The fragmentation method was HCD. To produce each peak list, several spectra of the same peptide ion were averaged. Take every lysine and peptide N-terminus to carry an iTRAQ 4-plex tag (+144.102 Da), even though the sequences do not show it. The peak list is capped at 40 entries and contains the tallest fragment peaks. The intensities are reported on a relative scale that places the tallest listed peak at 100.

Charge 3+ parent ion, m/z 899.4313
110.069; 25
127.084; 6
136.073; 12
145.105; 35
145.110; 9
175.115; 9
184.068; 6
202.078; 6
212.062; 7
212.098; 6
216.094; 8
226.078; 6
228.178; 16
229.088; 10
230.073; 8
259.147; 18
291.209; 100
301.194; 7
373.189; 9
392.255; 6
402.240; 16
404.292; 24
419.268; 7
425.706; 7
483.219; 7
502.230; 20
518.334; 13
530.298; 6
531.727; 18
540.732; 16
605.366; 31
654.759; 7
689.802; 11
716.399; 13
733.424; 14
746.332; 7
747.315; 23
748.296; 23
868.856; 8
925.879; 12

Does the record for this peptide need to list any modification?
None.

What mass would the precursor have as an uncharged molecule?
Take the m/z, subtract 1.00728, multiply what remains by 3, and you get 2695.272 Da.

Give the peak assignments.
291.209 = y(1) +K, 404.292 = y(2) +L, 518.334 = y(3) +N, 605.366 = y(4) +S, 733.424 = y(5) +Q, 259.147 = b(1) +N, 373.189 = b(2) +N, 502.230 = b(3) +E, 748.296 = b(5) +MD, 689.802 = b(9)²⁺, 747.315 = b(10)²⁺ +D, 868.856 = b(12)²⁺ +EN, 925.879 = b(13)²⁺ +N, 716.399 = y(5)-NH3, 184.068 = int(SN-H2O), 202.078 = int(SN), 216.094 = int(QS), 229.088 = int(NN), 230.073 = int(ND), 402.240 = int(EK), 145.110 = whole tag

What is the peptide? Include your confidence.
NNEMDEKNDDENNIQSNLK
Certainty: 0.99
Also possible: none

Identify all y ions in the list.
y1, y2, y3, y4 and y5.

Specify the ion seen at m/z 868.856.
The signal at m/z 868.856 corresponds to b(12)²⁺, namely the first 12 residues (NNEMDEKNDDEN), charge 2+.

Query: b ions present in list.
b1, b2, b3, b5, b9, b10, b12 and b13.